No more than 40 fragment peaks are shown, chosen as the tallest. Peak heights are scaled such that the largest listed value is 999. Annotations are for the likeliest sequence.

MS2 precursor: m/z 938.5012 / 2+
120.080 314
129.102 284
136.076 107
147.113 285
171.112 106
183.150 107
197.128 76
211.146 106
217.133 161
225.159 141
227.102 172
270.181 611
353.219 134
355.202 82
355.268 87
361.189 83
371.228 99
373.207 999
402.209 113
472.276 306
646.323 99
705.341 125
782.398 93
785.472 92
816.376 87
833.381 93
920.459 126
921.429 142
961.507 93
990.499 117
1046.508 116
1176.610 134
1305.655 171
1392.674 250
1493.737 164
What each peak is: 120.08: immonium F; 129.10: y1-H2O; 147.11: y1; 171.11: b2; 197.13: int VP; 227.10: int PE; 270.18: b3; 371.23: int GVLT; 373.21: y3; 472.28: y4; 785.47: y7; 1176.61: y10; 1305.66: b12; 1392.67: y12; 1493.74: y13
Best hit: LGVLTSEEFDTLVVPEK (firm)
Modifications: none; Monoisotopic mass: 1874.9877 Da; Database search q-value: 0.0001; Observed mass: 1874.988 Da; Order not fixed by the main ion series: L1-G2, S6-E7, E8-D10, T11-L12, P15-E16

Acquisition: Organism(s): Arabidopsis thaliana. Peptides were generated by digestion with trypsin. Instrument: Orbitrap Exploris 480 (fragmentation by HCD).